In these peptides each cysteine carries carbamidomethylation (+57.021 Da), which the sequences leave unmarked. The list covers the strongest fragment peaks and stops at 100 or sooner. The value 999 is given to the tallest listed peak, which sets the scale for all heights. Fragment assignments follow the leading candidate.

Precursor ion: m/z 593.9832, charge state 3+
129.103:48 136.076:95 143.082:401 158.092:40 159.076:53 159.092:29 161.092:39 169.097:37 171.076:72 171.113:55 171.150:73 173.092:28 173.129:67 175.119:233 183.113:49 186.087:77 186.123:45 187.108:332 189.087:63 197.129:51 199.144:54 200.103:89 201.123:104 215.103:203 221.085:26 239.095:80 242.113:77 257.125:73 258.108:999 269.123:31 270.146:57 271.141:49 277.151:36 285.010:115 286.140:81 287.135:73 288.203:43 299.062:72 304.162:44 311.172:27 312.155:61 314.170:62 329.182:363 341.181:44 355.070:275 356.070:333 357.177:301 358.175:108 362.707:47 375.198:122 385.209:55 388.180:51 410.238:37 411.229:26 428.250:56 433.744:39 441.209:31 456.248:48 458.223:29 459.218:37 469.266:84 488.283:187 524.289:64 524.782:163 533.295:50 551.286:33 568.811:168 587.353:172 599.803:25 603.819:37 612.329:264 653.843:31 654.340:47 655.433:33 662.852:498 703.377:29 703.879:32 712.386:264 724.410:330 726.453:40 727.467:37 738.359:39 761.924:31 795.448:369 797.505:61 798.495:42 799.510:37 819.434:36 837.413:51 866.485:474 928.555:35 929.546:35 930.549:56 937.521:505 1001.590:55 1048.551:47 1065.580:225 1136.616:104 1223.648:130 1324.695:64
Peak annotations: 175.12 (y1+), 304.16 (y2+), 375.20 (y3+), 488.28 (y4+), 587.35 (y5+), 724.41 (y6+), 362.71 (y6++), 795.45 (y7+), 866.49 (y8+), 433.74 (y8++), 937.52 (y9+), 469.27 (y9++), 1065.58 (y10+), 533.30 (y10++), 1136.62 (y11+), 568.81 (y11++), 1223.65 (y12+), 612.33 (y12++), 1324.70 (y13+), 662.85 (y13++), 712.39 (y14++), 761.92 (y15++), 819.43 (y16++), 143.08 (b2+), 258.11 (b3+), 357.18 (b4+), 456.25 (b5+), 703.38 (b15++), 158.09 (y1-NH3+), 287.14 (y2-NH3+), 358.18 (y3-NH3+), 1048.55 (y10-NH3+), 524.29 (y10-H2O++), 524.78 (y10-NH3++), 603.82 (y12-NH3++), 653.84 (y13-H2O++), 654.34 (y13-NH3++), 703.88 (y14-NH3++), 329.18 (a4+), 428.25 (a5+), 159.08 (int SA), 161.09 (int TS-CO), 171.08 (int TS-H2O), 171.15 (int VV-CO), 173.13 (int VT-CO), 183.11 (int VT-H2O), 187.11 (int DV-CO), 189.09 (int TS), 199.14 (int VV), 200.10 (int AQ), 201.12 (int VT), 215.10 (int DV), 271.14 (int AQA), 286.14 (int ADV), 314.17 (int DVV), 385.21 (int ADVV), 388.18 (int TSAQ)
Likeliest peptide: AADVVTSAQAAAHVLAER, very strong
Molecular formula: C75H126N24O26
Error: +0.1 ppm
Explained intensity: 77%
Stretches of unproven order: none

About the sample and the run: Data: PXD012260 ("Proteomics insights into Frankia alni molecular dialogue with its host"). This sample is of Frankia alni ACN14a origin. Recorded for this sample: strain: ACN14a. Proteins were proteolysed with trypsin. Tandem mass spectra were obtained on Q Exactive.